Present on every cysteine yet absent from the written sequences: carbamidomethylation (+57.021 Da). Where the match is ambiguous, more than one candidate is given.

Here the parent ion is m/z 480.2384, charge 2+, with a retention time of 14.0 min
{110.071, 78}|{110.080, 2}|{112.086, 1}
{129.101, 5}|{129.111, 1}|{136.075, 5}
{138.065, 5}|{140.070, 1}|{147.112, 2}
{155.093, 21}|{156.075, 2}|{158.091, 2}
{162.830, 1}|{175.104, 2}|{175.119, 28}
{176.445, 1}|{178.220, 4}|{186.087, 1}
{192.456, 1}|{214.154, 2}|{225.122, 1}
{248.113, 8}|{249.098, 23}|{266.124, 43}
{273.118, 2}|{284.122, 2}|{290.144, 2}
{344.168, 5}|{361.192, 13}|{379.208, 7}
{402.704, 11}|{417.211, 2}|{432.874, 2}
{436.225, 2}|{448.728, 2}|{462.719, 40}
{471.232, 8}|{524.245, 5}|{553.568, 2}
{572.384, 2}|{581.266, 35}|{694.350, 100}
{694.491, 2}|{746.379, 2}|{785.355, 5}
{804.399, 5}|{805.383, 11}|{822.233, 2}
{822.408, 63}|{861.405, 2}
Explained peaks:
175.119 y_1 +R
290.144 y_2 +D
524.245 y_4 +YA
581.266 y_5 +G
694.350 y_6 +L
822.408 y_7 +Q
266.124 b_2 +HQ
379.208 b_3 +L
436.225 b_4 +G
785.355 b_7 +YAD
158.091 y_1-17
273.118 y_2-17
804.399 y_7-18
805.383 y_7-17
402.704 y_7-18(2+)
248.113 b_2-18
249.098 b_2-17
471.232 precursor-18(2+)
110.071 imm. H
112.086 imm. R-17
129.111 imm. R
136.075 imm. Y
Suggested sequence: HQLGYADR (confidence 0.99)
Modifications: none
Matched intensity: 78%
Bond coverage: 6 of 7
Measured neutral mass: 958.462 Da
Peptide ends: one end was not made by the enzyme
Residues the ladder does not order: Y5-A6

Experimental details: The sample: run type: standard; material: synthetic tryptic peptide pool. MS/MS on Orbitrap Fusion ETD, fragmentation by HCD. These are synthetic peptides, not a digest.